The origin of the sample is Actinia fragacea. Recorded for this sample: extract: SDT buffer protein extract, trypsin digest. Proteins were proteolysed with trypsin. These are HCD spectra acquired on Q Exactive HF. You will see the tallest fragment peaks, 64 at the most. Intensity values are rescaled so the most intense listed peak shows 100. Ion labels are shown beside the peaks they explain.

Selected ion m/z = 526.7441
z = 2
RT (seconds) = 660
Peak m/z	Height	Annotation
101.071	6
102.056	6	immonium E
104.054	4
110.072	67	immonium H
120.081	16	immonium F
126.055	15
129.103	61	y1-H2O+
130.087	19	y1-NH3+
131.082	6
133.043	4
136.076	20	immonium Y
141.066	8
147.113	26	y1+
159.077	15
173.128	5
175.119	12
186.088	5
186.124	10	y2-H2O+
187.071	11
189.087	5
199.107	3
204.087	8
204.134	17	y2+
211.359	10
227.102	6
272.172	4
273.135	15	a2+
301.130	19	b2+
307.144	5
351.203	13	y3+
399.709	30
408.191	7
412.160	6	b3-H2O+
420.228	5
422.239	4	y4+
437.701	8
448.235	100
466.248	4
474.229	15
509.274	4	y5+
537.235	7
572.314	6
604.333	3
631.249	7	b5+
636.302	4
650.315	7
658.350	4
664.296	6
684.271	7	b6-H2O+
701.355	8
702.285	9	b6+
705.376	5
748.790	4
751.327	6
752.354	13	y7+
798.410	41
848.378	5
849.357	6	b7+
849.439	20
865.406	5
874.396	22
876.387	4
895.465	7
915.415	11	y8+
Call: HYENSAFGK (secure)
Modified residues: none
Chemical formula: C47H65N13O15
Matched intensity: 43%
Bonds covered: 7 of 8
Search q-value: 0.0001
From protein: Metalloendopeptidase (LOC116290089, A0A6P8HBG8)
Precursor neutral mass: 1051.474 Da